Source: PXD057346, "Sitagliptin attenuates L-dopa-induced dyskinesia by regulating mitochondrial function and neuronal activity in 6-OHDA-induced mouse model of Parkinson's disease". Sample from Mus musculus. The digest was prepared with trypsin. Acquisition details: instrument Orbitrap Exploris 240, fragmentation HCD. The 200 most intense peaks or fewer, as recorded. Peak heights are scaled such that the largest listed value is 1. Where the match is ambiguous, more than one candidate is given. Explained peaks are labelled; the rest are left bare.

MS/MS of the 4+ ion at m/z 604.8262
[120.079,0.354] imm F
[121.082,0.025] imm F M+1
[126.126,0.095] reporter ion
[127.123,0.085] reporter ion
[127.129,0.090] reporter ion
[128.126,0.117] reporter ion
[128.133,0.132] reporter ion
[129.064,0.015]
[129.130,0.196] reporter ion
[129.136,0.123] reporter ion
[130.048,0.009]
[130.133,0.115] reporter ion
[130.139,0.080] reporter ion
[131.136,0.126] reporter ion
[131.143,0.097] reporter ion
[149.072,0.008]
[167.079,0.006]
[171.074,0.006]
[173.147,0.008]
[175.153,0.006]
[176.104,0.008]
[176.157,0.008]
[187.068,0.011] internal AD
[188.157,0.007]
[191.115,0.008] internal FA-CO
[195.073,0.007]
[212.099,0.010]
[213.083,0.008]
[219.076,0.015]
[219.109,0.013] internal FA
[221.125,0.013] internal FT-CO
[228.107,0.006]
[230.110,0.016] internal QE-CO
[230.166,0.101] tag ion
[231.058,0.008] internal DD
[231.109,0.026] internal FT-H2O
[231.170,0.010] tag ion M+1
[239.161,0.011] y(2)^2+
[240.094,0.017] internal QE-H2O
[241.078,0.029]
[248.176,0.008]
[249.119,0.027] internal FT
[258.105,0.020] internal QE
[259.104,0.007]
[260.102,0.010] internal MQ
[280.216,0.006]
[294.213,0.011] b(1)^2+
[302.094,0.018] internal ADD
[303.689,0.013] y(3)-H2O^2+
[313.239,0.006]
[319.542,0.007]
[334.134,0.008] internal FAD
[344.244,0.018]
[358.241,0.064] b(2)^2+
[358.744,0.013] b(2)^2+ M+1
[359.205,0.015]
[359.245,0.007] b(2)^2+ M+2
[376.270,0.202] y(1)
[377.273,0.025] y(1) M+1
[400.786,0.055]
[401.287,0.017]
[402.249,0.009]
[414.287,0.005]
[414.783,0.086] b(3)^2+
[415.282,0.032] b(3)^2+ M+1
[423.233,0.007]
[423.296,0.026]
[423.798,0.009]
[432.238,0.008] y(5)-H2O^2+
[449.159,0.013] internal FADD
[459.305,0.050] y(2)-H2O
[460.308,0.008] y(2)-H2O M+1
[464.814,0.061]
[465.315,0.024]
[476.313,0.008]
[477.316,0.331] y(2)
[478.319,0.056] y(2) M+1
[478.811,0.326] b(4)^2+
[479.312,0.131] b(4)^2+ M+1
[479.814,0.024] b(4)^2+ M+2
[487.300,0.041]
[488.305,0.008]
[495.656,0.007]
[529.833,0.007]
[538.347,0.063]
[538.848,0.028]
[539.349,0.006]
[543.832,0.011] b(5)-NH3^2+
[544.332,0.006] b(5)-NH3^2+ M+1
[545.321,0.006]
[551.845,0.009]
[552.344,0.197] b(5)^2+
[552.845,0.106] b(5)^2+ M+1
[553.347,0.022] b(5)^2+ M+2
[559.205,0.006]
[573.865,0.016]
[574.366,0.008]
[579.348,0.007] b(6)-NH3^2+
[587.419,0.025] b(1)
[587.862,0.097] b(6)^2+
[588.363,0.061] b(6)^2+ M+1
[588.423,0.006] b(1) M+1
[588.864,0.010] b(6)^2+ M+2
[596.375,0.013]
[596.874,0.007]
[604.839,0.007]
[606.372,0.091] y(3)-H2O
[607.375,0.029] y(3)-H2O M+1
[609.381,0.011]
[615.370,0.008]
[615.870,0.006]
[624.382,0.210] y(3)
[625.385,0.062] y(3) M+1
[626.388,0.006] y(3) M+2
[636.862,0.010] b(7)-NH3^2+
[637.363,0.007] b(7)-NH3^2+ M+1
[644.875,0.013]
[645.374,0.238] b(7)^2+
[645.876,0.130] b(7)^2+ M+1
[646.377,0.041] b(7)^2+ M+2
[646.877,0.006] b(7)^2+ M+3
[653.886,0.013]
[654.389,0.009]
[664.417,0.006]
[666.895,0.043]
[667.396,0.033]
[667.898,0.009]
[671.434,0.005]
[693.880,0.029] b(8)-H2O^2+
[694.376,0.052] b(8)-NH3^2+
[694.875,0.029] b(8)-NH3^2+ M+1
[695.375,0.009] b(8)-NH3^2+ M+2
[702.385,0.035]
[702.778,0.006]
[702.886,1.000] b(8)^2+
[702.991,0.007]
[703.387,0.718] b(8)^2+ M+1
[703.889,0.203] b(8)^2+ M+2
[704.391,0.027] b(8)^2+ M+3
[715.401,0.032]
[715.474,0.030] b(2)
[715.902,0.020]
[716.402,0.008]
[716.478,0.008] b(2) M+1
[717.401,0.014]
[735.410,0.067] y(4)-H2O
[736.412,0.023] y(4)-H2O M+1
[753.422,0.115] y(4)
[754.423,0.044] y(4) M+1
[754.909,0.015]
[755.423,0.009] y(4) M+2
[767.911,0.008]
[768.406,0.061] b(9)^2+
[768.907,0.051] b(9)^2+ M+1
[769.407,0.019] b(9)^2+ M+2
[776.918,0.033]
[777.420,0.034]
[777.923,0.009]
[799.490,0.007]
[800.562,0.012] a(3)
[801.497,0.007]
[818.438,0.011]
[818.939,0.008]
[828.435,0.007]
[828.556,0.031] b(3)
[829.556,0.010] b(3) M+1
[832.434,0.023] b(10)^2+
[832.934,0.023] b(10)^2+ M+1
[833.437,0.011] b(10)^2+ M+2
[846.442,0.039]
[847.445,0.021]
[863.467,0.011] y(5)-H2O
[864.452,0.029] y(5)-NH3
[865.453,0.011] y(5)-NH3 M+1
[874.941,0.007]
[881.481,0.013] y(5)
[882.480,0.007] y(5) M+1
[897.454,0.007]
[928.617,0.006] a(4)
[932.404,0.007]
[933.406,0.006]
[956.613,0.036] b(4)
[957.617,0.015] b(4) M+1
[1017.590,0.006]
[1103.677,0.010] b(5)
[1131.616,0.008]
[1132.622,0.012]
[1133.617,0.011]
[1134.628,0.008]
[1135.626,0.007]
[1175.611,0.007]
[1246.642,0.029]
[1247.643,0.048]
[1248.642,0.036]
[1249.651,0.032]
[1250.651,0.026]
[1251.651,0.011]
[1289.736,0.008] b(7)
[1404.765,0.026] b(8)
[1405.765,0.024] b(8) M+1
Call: [TMT6plex]-K[TMT6plex]QIQFADDMQEFTK[TMT6plex], probability 99%
Modified residues: a TMT 6/10/11-plex tag on the N-terminus, a TMT 6/10/11-plex tag on K1 and a TMT 6/10/11-plex tag on K14
Monoisotopic mass: 2415.3077 Da
Precursor error: -13.2 ppm
Cleavages seen: 13 of 13
Protein match: S-adenosylhomocysteine hydrolase-like protein 1 (Ahcyl1, Q80SW1)
Location: 40-53
Residues whose order the peaks leave open: none